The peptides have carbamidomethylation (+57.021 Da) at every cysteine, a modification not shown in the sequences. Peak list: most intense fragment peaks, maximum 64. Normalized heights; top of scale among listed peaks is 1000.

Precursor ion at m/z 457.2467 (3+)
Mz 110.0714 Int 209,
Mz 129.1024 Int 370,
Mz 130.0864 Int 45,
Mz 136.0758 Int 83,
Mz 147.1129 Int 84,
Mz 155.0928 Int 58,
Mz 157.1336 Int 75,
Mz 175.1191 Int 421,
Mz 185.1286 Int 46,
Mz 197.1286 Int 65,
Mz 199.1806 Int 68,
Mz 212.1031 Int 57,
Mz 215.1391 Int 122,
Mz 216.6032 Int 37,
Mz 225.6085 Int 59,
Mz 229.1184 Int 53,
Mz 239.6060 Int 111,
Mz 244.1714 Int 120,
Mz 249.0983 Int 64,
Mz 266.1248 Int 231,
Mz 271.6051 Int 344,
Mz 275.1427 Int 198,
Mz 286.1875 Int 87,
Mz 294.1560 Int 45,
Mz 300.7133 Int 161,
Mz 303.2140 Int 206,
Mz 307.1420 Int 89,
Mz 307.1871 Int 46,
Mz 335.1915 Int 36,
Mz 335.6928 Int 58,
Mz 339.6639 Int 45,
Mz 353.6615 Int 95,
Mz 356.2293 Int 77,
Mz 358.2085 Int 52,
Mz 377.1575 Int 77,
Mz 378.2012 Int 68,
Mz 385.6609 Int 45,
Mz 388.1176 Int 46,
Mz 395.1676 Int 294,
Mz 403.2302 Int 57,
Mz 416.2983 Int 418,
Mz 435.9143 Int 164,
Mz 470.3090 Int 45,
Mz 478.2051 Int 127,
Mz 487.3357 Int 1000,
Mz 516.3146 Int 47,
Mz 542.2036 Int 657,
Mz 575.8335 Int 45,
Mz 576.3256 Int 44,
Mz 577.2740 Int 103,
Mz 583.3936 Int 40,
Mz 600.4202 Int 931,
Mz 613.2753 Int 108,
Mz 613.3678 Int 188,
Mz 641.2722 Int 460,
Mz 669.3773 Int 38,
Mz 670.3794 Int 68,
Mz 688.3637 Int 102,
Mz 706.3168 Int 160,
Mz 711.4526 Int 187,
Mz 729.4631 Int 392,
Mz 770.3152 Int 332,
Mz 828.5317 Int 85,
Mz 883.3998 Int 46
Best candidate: HQEM(+15.99)VELAIKR
Estimated probability: 0.99
Other candidates: none
Calculated monoisotopic mass: 1368.7184 Da; Error: -0.1 ppm; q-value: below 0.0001; Protein: Small ribosomal subunit protein bS18 (rpsR, A0AA86DXT0); Location: 52-62; Measured neutral mass: 1368.718 Da; Order not shown by the fragments: H1-Q2
Fragment ions: 175.1191 = y1, 303.2140 = y2, 416.2983 = y3, 487.3357 = y4, 244.1714 = y4^2, 600.4202 = y5, 300.7133 = y5^2, 729.4631 = y6, 828.5317 = y7, 266.1248 = b2, 395.1676 = b3, 542.2036 = b4, 271.6051 = b4^2, 641.2722 = b5, 770.3152 = b6, 385.6609 = b6^2, 883.3998 = b7, 286.1875 = y2-NH3, 470.3090 = y4-NH3, 583.3936 = y5-NH3, 711.4526 = y6-H2O, 356.2293 = y6-H2O^2, 249.0983 = b2-NH3, 377.1575 = b3-H2O, 478.2051 = b4-CH4SO, 577.2740 = b5-CH4SO, 706.3168 = b6-CH4SO, 613.2753 = a5, 435.9143 = precursor-CH4SO^3, 157.1336 = int(LA-CO), 185.1286 = int(LA), 229.1184 = int(VE), 110.0714 = immonium H

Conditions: Organisms in this study: Sulfurospirillum multivorans and Sulfurospirillum cavolei NBRC 109482. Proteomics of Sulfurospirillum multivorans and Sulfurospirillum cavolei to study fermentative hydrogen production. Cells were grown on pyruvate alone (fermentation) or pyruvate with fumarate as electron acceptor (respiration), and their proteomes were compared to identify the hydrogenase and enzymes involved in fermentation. Experimental condition: material: cells; extract: crude extract, short SDS gel cleanup. enzyme=trypsin. Instrument and fragmentation method: Orbitrap Fusion, HCD.